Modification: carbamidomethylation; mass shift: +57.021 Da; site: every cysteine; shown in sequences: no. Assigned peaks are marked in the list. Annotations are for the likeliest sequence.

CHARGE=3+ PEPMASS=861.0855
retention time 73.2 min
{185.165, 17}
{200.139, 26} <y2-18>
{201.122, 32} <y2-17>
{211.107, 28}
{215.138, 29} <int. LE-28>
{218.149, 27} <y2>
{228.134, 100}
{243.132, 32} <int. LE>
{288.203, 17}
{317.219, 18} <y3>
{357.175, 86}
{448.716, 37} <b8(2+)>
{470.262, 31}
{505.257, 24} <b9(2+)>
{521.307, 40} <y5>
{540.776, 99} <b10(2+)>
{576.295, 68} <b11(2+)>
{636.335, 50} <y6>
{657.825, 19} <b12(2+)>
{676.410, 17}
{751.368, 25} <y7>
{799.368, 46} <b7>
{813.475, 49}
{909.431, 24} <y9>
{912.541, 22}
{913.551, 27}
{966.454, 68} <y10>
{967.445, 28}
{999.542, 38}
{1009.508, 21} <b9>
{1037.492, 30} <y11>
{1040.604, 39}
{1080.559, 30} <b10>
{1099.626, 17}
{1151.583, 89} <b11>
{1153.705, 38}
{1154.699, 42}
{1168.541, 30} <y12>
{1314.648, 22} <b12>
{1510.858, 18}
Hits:
* NTGHLEFPLAAYVMAGSADN(deam)GFVAK [99%]
Modifications: deamidation on N20
Formula: C116H173N29O36S
Theoretical neutral mass: 2580.2319 Da
Precursor mass error: +1.1 ppm
Explained intensity: 59%
Bond coverage: 15 of 24
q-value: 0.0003
From protein: Uncharacterized protein (PTTT1_LOCUS37588, A0A8J9X4X0)
Precursor neutral mass: 2580.235 Da

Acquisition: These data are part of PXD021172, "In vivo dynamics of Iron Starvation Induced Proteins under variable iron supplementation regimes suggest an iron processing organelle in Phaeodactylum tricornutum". Origin (species): Phaeodactylum tricornutum. Sample details: material: cells. The digesting enzyme was trypsin. Instrument of acquisition: Q Exactive Plus.